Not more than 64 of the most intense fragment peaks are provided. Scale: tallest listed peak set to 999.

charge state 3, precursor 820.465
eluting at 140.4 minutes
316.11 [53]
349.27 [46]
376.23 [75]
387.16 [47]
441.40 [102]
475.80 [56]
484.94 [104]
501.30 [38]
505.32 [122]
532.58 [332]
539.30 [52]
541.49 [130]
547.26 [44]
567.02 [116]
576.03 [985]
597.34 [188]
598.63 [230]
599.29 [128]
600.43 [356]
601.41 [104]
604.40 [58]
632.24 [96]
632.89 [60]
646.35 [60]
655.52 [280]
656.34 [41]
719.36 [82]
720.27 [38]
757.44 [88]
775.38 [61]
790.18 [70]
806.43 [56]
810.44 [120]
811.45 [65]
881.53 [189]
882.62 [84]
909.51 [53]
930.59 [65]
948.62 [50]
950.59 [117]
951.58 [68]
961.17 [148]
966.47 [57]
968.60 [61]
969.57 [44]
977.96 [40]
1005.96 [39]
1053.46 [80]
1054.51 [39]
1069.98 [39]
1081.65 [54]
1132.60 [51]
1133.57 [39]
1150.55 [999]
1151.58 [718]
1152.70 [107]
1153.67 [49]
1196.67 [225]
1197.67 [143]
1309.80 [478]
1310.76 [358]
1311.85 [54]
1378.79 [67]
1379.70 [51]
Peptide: [TMT6plex]-GLTVPIASIDIPSGW[Trp->Kynurenin]DVEK[TMT6plex]
Certainty: 90%
Calculated mass: 2458.3725 Da | Intensity explained: 81% | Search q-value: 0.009 | Protein match: NAD(P)H-hydrate epimerase (NAXE, Q8NCW5) | Protein positions: 209-227 | Precursor neutral mass: 2458.373 Da | Order not shown by the fragments: G1-T3, P5-I6
Ions assigned:
* 1150.55 = y8
* 576.03 = y8^2
* 1151.58 = y8+i
* 1309.80 = b11
* 1310.76 = b11+i
* 600.43 = b4
* 532.58 = b9-H2O^2
* 655.52 = b11^2
* 598.63 = b10^2
* 1196.67 = b10
* 881.53 = b7
* 1197.67 = b10+i
* 541.49 = b9^2
* 505.32 = y2
* 810.44 = b6
* 950.59 = b8-H2O
* 601.41 = b4+i
* 484.94 = b8^2
* 441.40 = b7^2
* 632.24 = y9^2
* 882.62 = b7+i
* 719.36 = y4
* 1053.46 = y7
* 376.23 = y1
* 790.18 = y12^2
* 951.58 = b8-H2O+i
* 811.45 = b6+i
* 930.59 = y15^2
* 968.60 = b8
* 646.35 = b11-H2O^2
* 604.40 = y3
* 966.47 = y6
* 1081.65 = b9
* 909.51 = y5
* 1132.60 = y8-H2O
* 969.57 = b8+i
* 977.96 = b17^2
* 1054.51 = y7+i
* 720.27 = y4+i
* 501.30 = b3

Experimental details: Material from Homo sapiens was analysed. Experimental condition: fraction: 17. Protease for the digest: trypsin. Fragmentation was carried out by CID, with Orbitrap Fusion Lumos as the instrument. Low-resolution MS/MS; allow 0.5 m/z on fragment masses.